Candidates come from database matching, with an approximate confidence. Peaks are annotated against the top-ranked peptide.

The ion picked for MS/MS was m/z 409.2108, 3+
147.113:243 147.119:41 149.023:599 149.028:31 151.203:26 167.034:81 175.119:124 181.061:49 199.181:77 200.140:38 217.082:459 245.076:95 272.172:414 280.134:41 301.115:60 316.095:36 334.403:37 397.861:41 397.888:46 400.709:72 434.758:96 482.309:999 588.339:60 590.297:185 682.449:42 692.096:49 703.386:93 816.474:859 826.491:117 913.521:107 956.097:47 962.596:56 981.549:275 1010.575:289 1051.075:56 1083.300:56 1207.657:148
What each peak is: 175.119 -> y1, 272.172 -> y2, 482.309 -> y4, 981.549 -> y9, 245.076 -> b2, 217.082 -> a2, 301.115 -> internal ENG
Best match: DENGEAKPLPR - 90%
Elemental formula: C51H84N16O19; Explained intensity: 39%; Cleavages seen: 4 of 10; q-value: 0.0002; Protein: Round spermatid basic protein 1-like (Rsbn1l, D3Z0K6); Measured neutral mass: 1224.611 Da; Order not fixed by the main ion series: D1-E2, N3-K7, P8-L9

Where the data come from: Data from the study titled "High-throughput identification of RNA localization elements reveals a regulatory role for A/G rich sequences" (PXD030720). This sample is of Mus musculus origin. Conditions of this sample: material: RNA pull-down eluate from differentiated neuronal cell lysate; extract: desthiobiotinylated RNA affinity purification. Peptides were produced with trypsin as the protease. Data were collected on Q Exactive HF. Note that fragments of known charge are reported as if singly charged.